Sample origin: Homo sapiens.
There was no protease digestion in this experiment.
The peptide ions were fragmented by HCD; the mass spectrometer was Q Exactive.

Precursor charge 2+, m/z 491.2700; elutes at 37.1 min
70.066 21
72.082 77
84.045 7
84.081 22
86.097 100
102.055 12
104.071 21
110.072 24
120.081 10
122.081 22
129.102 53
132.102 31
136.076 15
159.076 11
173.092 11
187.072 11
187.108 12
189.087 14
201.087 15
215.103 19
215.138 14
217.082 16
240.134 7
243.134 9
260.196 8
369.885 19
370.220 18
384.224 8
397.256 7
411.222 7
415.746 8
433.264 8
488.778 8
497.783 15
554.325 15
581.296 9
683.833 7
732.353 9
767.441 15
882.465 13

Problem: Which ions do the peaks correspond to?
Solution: 86.097: imm. L/I, 72.082: imm. V, 132.102: y1+, 110.072: imm. H, 84.081: imm. K-NH3, 215.103: b2+, 767.441: y7+, 201.087: int(AE), 882.465: y8+, 187.108: a2+, 102.055: imm. E, 173.092: int(AE-CO), 187.072: int(DA), 159.076: int(DA-CO), 384.224: y7++, 260.196: y2+, 397.256: y3+, 84.045: imm. E-H2O

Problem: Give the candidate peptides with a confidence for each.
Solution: VDAEAVHKL (very strong, 99%)

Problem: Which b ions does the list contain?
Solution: b2.

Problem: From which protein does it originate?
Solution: DNA mismatch repair protein Msh6 (MSH6, P52701), residues 1345 to 1353.

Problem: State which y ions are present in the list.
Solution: y1, y2, y3, y7 and y8.

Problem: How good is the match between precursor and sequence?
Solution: Expected m/z 491.2718; deviation -3.7 ppm.